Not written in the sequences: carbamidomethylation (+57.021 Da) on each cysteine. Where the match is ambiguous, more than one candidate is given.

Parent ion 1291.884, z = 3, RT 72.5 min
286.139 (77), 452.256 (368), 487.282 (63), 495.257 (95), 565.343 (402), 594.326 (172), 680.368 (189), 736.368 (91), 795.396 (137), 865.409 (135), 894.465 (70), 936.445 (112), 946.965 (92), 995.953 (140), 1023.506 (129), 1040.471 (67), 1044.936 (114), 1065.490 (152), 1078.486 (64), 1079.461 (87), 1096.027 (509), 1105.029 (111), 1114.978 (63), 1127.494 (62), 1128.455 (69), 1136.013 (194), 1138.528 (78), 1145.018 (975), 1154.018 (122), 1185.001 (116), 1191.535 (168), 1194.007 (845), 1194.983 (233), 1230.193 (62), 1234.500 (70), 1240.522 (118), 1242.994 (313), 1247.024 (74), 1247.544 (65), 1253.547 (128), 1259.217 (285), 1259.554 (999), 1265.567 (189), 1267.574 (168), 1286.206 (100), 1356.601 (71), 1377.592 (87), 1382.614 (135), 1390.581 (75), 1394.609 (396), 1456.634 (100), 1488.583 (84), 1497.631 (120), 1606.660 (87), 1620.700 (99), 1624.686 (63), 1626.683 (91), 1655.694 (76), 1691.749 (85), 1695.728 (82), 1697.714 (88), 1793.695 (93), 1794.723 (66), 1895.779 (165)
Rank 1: ADVLEAHEAEAEEPEAGK(+4.03)S(+79.97)EAEDDEDEVDDLPSSR(+6.02)
Assignment confidence: 0.99
Modifications: a SILAC label on K18, phosphorylation on S19 and a heavy SILAC label on R35
Molecular formula: C147[13C]6H232[2H]4N41O74P
Monoisotopic mass: 3872.6154 Da
Intensity explained: 49%
Bond coverage: 21 of 34
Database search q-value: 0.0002
Protein's organism: Homo sapiens
Neutral mass: 3872.630 Da
Order not shown by the fragments: A1-V3, L4-H7, A11-E12, P14-E15, G17-E20, P32-R35
Peak annotations: b3 286.14, y4 452.26, internal PEAGK(+4.03) 487.28, y5 565.34, y6 680.37, b7 736.37, y7 795.40, b8 865.41, y8 894.47, b9 936.45, y9 1023.51, b10 1065.49, y20-H3PO4++ 1078.49, y10 1138.53, y22-H3PO4++ 1191.54, y22++ 1240.52, b12-H2O 1247.54, p-H3PO4+++ 1259.22, p-H3PO4+++ 13C 1259.55, b12 1265.57, y11 1267.57, p-NH3+++ 1286.21, y12 1382.61, b13 1394.61, y13 1497.63, b15 1620.70, y30-H3PO4++ 1624.69, y14 1626.68, b16 1691.75, y15 1697.71, y17-H3PO4 1895.78

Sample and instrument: Sample: Homo sapiens. The digesting enzyme was trypsin. Spectra were acquired by HCD fragmentation; the instrument was Q Exactive HF-X.